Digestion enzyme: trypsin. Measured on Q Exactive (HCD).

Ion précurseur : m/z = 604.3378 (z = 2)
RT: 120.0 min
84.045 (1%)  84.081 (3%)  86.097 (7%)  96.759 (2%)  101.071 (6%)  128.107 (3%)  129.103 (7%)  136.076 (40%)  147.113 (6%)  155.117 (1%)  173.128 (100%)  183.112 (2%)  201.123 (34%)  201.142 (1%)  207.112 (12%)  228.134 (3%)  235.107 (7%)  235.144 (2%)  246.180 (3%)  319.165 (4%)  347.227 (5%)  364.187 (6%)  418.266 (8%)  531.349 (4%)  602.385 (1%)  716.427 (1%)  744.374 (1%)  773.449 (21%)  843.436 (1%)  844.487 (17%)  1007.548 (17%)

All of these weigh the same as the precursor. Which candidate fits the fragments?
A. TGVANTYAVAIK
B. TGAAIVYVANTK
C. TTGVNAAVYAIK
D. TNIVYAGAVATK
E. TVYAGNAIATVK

Result: E, TVYAGNAIATVK.

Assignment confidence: 99%
Peak identities:
y1	147.113
y2	246.180
y3	347.227
y4	418.266
y5	531.349
y6	602.385
y7	716.427
y8	773.449
y9	844.487
y10	1007.548
b2	201.123
b3	364.187
y1-H2O	129.103
b2-H2O	183.112
b9-H2O	843.436
a2	173.128
YA-CO internal	207.112
YA internal	235.107
K-NH3 immonium	84.081
L/I immonium	86.097
Y immonium	136.076